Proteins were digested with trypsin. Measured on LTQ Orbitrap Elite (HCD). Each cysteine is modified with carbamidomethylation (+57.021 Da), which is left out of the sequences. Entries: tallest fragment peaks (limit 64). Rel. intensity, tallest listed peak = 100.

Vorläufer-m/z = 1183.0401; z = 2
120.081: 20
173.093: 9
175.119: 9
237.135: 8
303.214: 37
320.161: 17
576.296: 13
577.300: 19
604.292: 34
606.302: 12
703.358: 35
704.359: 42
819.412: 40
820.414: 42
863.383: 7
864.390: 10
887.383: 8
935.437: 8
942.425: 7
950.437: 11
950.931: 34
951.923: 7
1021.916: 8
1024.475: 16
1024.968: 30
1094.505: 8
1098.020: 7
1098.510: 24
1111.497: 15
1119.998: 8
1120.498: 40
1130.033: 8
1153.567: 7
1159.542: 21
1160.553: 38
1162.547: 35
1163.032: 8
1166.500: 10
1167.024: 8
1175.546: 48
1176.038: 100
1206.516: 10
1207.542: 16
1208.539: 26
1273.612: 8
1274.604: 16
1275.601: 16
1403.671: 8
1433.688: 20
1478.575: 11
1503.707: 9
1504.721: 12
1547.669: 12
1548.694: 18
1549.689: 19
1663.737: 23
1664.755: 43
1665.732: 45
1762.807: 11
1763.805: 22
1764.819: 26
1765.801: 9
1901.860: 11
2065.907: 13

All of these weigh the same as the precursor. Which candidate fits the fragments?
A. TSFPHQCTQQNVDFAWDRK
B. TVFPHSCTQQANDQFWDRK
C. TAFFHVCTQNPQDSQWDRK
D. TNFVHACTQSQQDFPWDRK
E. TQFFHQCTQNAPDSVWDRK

C fits best. b and y ions matched in the spectrum: 1 for A, 1 for B, 10 for C, 1 for D and 1 for E.

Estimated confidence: high
Explained peaks:
120.081 → Imm-F
173.093 → b2
303.214 → y2
320.161 → b3
576.296 → a5
604.292 → b5
703.358 → b6
819.412 → y6
820.414 → y6 M+1
863.383 → b7
1159.542 → y9
1206.516 → b10
1273.612 → y10